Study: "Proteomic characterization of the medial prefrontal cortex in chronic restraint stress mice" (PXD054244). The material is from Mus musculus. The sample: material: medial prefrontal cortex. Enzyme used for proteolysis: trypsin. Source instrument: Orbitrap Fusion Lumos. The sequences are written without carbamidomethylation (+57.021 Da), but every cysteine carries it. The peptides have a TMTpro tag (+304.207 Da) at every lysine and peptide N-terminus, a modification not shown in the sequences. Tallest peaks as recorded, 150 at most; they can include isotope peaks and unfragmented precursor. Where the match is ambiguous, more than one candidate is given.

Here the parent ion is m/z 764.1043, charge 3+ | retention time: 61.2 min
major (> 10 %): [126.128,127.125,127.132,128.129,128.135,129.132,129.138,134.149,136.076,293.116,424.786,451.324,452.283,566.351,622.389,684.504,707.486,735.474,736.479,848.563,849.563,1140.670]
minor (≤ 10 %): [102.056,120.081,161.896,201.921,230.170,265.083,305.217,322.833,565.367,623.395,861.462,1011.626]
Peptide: FLGLLYEVEENIDK (99%)
Mass error: +6.9 ppm
Explained intensity: 92%
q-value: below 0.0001
Precursor neutral mass: 2289.291 Da
Order taken from the database: V8-I12
Interpreted peaks: 848.56 is b5, 735.47 is b4, 136.08 is imm Y, 566.35 is y2, 622.39 is b3, 128.13 is reporter, 127.13 is reporter, 129.14 is reporter, 129.13 is reporter, 134.15 is reporter, 127.13 is reporter, 128.14 is reporter, 1140.67 is b7, 451.32 is y1, 849.56 is b5 isotope, 126.13 is reporter, 736.48 is b4 isotope, 293.12 is YE internal, 452.28 is b1, 707.49 is a4, 120.08 is imm F, 565.37 is b2, 102.06 is imm E, 623.40 is b3 isotope, 1011.63 is b6, 305.22 is intact tag